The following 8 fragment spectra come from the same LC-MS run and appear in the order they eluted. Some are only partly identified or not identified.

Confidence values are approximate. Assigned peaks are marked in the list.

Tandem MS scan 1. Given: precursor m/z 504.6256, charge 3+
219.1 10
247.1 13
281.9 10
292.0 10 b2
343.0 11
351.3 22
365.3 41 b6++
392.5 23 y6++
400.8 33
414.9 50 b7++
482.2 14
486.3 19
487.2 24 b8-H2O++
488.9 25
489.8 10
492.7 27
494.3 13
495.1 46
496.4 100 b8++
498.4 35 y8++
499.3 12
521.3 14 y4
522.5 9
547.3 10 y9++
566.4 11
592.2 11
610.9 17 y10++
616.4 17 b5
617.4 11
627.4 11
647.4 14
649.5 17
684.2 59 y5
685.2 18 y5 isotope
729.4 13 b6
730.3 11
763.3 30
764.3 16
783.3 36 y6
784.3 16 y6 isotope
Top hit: YKKPVIVYNYPK, 99%
Elemental formula: C75H114N16O17; Share of listed intensity explained: 54%; Bonds covered: 7 of 11; Residues the ladder does not order: Y1-K2, N9-K12

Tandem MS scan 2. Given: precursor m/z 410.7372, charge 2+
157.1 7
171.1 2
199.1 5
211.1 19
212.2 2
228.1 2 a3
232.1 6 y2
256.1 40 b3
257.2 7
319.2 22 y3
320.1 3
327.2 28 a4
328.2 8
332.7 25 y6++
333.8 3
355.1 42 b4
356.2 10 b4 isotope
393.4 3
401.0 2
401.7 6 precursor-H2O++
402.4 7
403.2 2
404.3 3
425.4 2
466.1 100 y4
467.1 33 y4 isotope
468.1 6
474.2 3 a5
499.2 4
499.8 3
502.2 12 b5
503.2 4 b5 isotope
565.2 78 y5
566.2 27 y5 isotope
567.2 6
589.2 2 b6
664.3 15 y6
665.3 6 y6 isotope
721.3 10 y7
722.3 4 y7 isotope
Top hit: VGVVFSGR, 99%
Elemental formula: C37H61N11O10; Share of listed intensity explained: 83%; Bonds covered: 6 of 7; Residues the ladder does not order: G7-R8

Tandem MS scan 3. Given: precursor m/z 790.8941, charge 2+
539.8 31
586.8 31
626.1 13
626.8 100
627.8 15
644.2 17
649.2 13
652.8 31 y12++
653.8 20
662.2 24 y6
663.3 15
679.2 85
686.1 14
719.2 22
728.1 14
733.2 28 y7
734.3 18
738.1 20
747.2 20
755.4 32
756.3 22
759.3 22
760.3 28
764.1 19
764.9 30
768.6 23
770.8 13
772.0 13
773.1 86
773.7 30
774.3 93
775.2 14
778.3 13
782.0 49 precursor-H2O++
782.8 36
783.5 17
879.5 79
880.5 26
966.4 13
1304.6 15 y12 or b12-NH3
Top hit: YLTENNLASEGELK, 60%

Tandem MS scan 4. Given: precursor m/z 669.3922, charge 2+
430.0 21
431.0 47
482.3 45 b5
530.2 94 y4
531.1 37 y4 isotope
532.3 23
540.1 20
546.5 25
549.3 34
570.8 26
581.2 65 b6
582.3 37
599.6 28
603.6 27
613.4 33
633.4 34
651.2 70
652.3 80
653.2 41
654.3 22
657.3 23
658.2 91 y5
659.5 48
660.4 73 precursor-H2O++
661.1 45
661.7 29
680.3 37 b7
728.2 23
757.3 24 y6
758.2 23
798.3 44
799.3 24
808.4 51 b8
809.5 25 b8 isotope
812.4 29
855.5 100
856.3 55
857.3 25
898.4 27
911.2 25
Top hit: AVVLVVVQPEER, 90%
Elemental formula: C60H104N16O18; Share of listed intensity explained: 33%; Bonds covered: 4 of 11; Residues the ladder does not order: A1-V5, P9-R12

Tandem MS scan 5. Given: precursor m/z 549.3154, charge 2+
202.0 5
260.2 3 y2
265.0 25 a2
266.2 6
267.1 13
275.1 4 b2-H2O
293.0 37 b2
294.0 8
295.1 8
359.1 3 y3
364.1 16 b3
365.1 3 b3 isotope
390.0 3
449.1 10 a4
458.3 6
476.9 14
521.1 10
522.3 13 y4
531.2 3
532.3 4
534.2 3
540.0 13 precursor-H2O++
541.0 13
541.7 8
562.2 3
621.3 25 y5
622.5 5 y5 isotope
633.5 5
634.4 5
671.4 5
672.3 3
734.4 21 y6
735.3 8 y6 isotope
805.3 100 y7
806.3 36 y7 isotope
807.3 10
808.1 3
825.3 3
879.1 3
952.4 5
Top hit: YEAIVYVLK, 99%
Elemental formula: C54H84N10O14; Share of listed intensity explained: 68%; Bonds covered: 6 of 8; Residues the ladder does not order: Y1-E2, L8-K9

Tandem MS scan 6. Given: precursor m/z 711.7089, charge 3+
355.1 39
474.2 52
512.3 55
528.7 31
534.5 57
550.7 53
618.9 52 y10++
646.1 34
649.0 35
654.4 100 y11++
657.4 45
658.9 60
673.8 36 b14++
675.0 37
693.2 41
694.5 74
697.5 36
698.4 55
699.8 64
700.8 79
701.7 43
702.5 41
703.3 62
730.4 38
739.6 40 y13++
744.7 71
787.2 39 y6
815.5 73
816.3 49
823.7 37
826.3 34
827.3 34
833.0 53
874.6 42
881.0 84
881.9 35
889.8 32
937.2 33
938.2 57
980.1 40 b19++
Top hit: IGAIMGLGIAYANTQNEQIR, 90%
Elemental formula: C92H153N27O29S; Share of listed intensity explained: 16%; Bonds covered: 5 of 19; Residues the ladder does not order: I1-L7, G8-I9, Y11-T14, Q15-I19

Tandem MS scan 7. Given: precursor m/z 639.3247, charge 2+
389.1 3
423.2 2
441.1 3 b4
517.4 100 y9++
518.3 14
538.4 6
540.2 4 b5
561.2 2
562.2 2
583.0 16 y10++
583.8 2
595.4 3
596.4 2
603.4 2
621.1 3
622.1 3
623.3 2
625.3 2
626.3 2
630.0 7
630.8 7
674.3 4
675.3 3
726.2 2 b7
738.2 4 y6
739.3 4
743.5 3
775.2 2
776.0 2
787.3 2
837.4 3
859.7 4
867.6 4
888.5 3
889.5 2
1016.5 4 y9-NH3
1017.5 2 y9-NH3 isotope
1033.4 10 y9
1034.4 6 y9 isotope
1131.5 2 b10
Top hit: [Acetyl]-AMPVVDAEYLK, 99%
Elemental formula: C58H92N12O18S; Share of listed intensity explained: 61%; Bonds covered: 6 of 10; Residues the ladder does not order: P3-V4, D6-A7, E8-L10

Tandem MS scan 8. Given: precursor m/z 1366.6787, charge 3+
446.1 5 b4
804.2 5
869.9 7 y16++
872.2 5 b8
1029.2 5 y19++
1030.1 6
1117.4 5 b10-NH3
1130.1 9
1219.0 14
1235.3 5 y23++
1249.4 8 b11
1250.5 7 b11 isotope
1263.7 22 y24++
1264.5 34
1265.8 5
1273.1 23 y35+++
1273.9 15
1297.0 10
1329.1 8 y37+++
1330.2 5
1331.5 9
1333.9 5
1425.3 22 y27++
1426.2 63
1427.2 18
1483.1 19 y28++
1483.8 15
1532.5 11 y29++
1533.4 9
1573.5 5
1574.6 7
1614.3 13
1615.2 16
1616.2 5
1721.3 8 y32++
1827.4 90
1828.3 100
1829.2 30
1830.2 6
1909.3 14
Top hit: NPAYPDTLYVDPLIGPDTVSTMPDQALLAFIDHGTPSR, 90%
Elemental formula: C184H281N45O59S; Share of listed intensity explained: 24%; Bonds covered: 12 of 37; Residues the ladder does not order: P2-A3, P5-D6, T7-L8, P12-I14, P16-V19, S20-M22, P23-R38

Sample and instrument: The digesting enzyme was trypsin. Ions fragmented via CID. Fragment tolerance: 0.5 m/z.